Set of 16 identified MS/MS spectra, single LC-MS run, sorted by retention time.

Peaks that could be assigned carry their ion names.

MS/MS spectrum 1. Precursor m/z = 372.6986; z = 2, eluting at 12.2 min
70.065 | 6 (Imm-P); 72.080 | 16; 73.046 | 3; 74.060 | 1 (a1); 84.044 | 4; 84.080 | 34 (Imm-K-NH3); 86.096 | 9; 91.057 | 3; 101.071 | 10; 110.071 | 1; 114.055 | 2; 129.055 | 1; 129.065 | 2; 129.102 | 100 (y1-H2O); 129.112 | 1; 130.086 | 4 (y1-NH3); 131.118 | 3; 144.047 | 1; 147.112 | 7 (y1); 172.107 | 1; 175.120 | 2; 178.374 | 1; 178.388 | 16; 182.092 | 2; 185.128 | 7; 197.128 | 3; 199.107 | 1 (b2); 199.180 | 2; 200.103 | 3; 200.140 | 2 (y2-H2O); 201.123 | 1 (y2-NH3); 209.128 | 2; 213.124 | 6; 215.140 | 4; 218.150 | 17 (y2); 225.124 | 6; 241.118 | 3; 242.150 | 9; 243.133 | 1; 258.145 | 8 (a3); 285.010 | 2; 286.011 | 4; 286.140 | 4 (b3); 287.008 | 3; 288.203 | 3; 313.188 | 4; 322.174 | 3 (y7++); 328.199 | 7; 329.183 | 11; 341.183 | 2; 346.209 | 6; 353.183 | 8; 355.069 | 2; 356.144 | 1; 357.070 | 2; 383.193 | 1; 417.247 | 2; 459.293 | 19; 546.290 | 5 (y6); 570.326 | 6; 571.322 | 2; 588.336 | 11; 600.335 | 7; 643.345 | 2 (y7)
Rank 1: TPSGPSAK
Confidence in the match: 90%
Bonds covered: 5 of 7; Order taken from the database: G4-S6

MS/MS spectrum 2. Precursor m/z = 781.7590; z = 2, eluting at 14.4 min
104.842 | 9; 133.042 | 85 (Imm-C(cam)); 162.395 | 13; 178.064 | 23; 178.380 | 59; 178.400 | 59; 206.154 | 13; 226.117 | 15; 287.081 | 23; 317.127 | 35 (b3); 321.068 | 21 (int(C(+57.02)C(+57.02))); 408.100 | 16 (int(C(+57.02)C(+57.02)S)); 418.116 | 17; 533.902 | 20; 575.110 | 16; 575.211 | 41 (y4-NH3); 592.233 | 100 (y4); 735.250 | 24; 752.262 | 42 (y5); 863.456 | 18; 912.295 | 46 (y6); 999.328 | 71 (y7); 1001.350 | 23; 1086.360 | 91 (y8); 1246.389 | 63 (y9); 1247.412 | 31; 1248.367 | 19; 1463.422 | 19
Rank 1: VGC(+57.02)C(+57.02)SSC(+57.02)C(+57.02)PC(+57.02)C(+57.02)R
Confidence in the match: 99%
Bonds covered: 6 of 11; Order taken from the database: V1-C3, P9-R12

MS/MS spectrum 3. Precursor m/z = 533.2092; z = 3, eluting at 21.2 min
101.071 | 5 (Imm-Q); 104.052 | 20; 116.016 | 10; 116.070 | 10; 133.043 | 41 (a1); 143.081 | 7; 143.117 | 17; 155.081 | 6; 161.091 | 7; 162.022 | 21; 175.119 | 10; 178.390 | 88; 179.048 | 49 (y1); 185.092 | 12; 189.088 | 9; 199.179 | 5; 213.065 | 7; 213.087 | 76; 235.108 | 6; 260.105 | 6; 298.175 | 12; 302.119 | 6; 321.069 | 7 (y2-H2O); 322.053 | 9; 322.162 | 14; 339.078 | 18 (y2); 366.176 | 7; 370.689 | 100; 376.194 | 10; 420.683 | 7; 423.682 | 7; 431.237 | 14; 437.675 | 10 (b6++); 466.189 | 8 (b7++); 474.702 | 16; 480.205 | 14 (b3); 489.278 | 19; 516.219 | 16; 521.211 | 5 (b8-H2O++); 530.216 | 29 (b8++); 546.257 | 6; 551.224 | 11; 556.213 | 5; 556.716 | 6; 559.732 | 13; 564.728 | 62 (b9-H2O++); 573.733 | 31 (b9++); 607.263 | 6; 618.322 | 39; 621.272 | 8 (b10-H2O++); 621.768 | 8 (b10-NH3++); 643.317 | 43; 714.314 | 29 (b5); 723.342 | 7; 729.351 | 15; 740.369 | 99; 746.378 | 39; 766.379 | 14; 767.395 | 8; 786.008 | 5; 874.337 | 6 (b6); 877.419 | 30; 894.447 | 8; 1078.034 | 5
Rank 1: C(+57.02)YRPHC(+57.02)GQSLC(+57.02)C(+57.02)
Confidence in the match: 99%
Bonds covered: 8 of 11; Order taken from the database: C1-R3, P4-H5
Probable second peptide in the scan: STMQELNSR, charge 2, m/z 533.25; its peaks: 175.12 = y1, 189.09 = b2, 376.19 = y3, 489.28 = y4, 618.32 = y5, 746.38 = y6, 877.42 = y7

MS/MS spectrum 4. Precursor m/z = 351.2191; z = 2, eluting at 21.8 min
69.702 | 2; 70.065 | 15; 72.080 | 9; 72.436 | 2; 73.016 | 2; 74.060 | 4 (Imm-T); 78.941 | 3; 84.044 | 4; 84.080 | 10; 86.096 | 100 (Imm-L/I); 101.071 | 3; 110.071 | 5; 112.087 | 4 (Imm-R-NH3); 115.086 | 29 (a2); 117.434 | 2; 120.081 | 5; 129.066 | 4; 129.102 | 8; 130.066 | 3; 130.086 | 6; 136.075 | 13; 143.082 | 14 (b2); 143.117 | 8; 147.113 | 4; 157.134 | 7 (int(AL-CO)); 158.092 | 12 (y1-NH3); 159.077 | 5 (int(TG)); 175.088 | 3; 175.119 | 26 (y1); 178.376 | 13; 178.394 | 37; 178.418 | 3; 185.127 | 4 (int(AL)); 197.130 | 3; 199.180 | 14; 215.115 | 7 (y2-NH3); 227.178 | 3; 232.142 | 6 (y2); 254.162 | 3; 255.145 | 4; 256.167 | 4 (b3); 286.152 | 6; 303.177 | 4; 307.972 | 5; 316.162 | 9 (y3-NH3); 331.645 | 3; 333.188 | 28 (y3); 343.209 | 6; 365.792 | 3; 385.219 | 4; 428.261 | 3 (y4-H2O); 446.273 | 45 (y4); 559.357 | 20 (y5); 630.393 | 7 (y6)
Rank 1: AALLTGR
Confidence in the match: 99%
Bonds covered: 6 of 6; Order taken from the database: none

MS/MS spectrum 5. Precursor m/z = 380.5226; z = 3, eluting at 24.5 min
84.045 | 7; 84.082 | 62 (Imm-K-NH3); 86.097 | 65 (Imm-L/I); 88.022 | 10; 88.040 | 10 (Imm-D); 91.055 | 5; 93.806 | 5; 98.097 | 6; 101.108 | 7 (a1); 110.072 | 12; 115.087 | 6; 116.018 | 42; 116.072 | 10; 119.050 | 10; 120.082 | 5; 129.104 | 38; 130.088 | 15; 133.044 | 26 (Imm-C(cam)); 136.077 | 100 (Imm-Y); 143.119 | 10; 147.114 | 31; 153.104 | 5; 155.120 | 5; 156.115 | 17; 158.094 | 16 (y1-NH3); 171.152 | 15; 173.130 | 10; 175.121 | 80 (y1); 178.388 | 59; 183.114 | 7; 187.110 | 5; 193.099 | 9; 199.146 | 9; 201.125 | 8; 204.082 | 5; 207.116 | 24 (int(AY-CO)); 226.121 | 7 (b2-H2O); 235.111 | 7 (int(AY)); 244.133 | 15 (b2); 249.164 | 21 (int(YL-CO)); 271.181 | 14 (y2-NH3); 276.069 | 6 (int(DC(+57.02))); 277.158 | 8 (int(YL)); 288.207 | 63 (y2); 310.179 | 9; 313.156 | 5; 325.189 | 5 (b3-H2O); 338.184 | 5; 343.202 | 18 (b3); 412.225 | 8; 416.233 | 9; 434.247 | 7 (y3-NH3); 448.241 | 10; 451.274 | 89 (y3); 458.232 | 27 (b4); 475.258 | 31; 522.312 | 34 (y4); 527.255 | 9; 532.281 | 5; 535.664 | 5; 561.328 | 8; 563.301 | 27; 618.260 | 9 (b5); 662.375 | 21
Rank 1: KDVDC(+57.02)AYLR
Confidence in the match: 99%
Bonds covered: 7 of 8; Order taken from the database: K1-D2

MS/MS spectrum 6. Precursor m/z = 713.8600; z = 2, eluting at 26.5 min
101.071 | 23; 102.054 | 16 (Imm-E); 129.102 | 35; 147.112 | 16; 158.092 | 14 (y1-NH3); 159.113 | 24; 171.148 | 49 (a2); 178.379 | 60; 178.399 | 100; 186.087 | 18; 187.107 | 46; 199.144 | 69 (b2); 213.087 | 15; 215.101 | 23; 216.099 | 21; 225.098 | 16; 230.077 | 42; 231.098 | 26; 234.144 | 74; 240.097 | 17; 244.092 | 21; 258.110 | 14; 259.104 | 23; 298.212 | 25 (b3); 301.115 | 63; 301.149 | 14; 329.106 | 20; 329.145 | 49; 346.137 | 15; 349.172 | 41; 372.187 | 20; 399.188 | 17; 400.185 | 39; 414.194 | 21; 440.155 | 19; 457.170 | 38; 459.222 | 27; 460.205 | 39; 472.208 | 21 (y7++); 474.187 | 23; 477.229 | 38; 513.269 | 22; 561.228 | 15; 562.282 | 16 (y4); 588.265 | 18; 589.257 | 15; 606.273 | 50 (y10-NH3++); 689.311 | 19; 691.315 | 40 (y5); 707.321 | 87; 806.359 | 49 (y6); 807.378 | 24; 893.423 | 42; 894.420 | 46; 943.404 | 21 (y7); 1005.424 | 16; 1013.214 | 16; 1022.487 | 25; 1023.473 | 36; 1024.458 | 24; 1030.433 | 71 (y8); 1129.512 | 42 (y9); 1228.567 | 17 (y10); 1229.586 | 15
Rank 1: VVVVSHDENLC(+57.02)R
Confidence in the match: 99%
Bonds covered: 7 of 11; Order taken from the database: N9-R12
Probable second peptide in the scan: VDNALQSGNSQESVTEQDSK, charge 3, m/z 712.66; its peaks: 147.11 = y1, 215.10 = b2, 234.14 = y2, 329.15 = b3, 349.17 = y3, 400.19 = b4, 477.23 = y4, 513.27 = b5, 707.32 = y6, 893.42 = y8

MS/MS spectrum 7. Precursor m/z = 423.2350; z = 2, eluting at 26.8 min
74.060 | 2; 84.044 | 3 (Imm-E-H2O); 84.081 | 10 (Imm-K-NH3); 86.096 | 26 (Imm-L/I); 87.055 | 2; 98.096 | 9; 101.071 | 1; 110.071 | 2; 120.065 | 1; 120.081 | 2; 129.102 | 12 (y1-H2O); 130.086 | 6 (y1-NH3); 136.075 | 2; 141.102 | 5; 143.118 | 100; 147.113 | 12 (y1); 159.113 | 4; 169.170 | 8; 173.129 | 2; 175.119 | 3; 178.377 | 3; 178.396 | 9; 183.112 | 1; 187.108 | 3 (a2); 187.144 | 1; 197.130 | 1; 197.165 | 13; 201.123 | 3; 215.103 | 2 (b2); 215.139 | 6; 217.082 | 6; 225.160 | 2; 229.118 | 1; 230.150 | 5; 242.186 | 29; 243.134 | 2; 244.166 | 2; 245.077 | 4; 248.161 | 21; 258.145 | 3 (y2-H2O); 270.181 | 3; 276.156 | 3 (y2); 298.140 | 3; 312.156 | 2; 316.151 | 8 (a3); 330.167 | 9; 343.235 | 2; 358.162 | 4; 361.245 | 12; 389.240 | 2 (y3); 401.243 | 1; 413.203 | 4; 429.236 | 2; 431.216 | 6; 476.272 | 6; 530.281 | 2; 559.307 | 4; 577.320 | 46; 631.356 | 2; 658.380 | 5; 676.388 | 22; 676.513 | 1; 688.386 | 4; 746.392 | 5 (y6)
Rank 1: VDELLEK
Confidence in the match: 90%
Bonds covered: 5 of 6; Order taken from the database: E3-L4

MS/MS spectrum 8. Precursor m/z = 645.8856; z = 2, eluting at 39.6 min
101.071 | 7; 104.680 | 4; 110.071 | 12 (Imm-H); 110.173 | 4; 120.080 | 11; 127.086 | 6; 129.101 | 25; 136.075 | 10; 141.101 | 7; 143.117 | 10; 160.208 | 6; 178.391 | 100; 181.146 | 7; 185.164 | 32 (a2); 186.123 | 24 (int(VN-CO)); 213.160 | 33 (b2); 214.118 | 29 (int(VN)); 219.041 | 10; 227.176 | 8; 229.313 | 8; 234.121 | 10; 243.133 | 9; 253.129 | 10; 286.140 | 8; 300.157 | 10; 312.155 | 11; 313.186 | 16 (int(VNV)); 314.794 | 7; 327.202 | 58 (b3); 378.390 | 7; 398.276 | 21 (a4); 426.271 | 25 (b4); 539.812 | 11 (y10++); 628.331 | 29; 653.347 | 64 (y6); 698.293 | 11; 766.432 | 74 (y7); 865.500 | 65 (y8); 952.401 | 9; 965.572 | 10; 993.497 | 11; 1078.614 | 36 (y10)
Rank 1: LVNVVLGAHNVR
Confidence in the match: 90%
Bonds covered: 5 of 11; Order taken from the database: L1-V2, G7-R12

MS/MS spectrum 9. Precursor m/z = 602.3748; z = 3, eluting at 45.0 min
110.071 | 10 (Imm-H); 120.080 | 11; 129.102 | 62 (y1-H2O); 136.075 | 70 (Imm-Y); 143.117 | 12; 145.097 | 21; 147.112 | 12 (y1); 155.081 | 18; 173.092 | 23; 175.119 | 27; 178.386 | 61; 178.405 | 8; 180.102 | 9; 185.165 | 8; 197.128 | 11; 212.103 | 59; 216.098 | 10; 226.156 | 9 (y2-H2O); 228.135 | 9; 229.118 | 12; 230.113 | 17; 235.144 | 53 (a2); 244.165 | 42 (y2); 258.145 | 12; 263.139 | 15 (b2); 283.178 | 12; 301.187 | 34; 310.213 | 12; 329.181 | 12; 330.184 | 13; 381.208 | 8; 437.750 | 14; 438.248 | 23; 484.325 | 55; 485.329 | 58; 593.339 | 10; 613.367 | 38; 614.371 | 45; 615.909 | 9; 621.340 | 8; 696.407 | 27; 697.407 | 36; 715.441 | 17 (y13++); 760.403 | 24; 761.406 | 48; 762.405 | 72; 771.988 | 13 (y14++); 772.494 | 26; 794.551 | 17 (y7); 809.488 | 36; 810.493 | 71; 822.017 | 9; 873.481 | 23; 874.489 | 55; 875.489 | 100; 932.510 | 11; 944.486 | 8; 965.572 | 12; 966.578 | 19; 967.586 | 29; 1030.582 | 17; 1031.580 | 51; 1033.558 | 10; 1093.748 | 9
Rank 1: YVLEAHGLKPVILKPK
Confidence in the match: 90%
Bonds covered: 5 of 15; Order taken from the database: Y1-V2, E4-K9, P10-K14

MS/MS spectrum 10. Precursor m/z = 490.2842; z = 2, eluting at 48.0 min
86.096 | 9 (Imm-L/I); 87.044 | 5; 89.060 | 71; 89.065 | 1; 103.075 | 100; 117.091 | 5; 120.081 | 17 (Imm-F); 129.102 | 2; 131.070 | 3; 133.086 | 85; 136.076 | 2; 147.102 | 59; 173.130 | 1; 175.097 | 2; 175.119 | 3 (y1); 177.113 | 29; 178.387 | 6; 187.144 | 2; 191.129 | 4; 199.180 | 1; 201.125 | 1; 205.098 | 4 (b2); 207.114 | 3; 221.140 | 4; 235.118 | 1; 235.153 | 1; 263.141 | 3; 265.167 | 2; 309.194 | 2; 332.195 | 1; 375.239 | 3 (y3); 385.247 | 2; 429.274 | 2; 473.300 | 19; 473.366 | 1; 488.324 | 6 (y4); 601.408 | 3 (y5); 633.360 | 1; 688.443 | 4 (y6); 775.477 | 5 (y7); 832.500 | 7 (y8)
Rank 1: FGSSLITVR
Confidence in the match: 90%
Bonds covered: 7 of 8; Order taken from the database: T7-V8

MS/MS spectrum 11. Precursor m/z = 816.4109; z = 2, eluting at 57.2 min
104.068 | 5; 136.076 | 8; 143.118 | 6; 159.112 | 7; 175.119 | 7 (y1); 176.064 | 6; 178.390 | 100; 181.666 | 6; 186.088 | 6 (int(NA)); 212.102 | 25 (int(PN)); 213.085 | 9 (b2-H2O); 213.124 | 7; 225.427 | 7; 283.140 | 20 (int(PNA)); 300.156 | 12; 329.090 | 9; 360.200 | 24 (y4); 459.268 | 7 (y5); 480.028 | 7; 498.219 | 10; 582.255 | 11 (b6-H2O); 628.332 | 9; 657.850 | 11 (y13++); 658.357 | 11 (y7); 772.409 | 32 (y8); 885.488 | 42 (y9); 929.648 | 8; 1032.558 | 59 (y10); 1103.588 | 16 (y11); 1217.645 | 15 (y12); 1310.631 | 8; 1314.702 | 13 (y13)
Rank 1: ETSPNAFLNQAVAGGR
Confidence in the match: 99%
Bonds covered: 10 of 15; Order taken from the database: E1-S3, Q10-A11, A13-G15

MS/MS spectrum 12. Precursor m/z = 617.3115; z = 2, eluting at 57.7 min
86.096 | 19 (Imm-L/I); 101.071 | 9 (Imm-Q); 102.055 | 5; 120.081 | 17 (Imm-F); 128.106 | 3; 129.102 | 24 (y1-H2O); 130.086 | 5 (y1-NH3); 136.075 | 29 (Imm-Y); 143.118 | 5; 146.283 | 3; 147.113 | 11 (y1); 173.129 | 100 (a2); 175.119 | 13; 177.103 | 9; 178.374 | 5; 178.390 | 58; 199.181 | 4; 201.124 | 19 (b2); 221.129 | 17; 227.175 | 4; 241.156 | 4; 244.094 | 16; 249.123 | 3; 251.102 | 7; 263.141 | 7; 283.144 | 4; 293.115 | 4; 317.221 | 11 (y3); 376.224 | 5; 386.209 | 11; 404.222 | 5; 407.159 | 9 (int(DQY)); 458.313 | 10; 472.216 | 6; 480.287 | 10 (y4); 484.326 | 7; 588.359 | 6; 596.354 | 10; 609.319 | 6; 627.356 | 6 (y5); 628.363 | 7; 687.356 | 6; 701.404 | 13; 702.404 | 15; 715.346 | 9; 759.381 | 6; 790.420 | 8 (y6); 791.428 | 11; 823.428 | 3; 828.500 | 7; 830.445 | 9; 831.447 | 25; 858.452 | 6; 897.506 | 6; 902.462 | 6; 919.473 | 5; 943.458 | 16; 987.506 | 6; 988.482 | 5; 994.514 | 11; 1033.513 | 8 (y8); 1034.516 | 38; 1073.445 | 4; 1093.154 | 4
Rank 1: TVDQYFYGIK
Confidence in the match: 99%
Bonds covered: 6 of 9; Order taken from the database: T1-V2, D3-Q4, G8-I9

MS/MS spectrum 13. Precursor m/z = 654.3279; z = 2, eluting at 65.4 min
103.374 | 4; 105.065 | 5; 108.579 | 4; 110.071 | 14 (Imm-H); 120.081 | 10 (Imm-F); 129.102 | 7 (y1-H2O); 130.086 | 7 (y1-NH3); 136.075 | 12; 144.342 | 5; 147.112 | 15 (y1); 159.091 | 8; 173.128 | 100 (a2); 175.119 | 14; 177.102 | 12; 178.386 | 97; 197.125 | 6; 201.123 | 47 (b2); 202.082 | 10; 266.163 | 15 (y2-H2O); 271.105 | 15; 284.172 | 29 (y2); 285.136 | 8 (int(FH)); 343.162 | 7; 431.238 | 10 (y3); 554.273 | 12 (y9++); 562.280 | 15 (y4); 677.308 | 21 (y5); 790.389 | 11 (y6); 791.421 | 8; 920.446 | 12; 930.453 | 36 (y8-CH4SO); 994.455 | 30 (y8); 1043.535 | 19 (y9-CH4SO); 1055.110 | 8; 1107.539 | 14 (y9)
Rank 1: SIIGM(+15.99)IDMFHK
Confidence in the match: 99%
Bonds covered: 8 of 10; Order taken from the database: S1-I2, G4-M5

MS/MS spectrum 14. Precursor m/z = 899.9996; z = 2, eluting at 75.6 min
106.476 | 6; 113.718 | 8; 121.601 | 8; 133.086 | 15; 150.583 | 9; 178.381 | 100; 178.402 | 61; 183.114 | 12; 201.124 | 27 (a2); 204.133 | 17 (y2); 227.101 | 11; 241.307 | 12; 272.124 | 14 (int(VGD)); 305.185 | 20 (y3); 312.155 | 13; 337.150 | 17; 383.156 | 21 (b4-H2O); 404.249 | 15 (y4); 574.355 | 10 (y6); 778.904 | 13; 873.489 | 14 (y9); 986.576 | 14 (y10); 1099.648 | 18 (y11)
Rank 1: EVGDVSILINNAGIVTGK
Confidence in the match: 90%
Bonds covered: 7 of 17; Order taken from the database: E1-I7, N10-A12, G13-I14, G17-K18

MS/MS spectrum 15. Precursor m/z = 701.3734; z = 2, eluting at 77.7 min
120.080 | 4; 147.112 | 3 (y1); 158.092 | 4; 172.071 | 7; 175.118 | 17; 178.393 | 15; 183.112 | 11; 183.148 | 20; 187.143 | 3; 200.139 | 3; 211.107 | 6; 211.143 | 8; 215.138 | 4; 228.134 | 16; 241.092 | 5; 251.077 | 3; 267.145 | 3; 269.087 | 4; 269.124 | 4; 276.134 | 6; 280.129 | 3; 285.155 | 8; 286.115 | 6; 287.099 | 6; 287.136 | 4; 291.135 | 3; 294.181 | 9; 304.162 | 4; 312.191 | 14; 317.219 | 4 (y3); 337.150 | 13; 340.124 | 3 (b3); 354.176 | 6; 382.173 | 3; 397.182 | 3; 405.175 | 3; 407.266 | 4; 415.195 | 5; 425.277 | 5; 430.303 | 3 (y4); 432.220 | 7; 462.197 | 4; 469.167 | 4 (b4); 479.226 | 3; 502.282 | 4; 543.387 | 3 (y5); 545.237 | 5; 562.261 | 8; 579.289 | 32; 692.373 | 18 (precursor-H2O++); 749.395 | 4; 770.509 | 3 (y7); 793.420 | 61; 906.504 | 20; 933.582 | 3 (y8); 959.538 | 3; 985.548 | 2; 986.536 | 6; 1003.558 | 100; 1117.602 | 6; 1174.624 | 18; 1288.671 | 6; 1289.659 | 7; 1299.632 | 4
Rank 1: (-17.03)-QNNEYQVLLGIK
Confidence in the match: 90%
Bonds covered: 7 of 11; Order taken from the database: Q1-N3, Q6-V7, G10-I11

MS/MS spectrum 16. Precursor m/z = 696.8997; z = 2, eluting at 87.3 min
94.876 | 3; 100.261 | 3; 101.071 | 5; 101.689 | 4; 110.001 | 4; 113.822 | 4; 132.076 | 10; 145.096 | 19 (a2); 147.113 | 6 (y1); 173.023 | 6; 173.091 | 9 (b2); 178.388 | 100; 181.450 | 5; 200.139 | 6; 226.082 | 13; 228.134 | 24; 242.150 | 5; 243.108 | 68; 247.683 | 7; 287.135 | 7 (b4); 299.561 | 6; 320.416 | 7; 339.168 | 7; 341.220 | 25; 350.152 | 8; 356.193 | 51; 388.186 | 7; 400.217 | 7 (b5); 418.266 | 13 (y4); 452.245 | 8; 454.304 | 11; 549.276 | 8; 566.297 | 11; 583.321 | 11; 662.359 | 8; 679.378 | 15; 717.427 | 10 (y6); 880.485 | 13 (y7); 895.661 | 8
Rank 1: TAGGLIYWIGLTK
Confidence in the match: 99%
Bonds covered: 7 of 12; Order taken from the database: T1-A2, W8-I9, G10-T12

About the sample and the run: Organism of origin: Homo sapiens. Conditions of this sample: material: facial skin (microdermabrasion sample). Digestion of the proteins employed trypsin. Fragmentation by HCD; spectra measured on Orbitrap Fusion Lumos.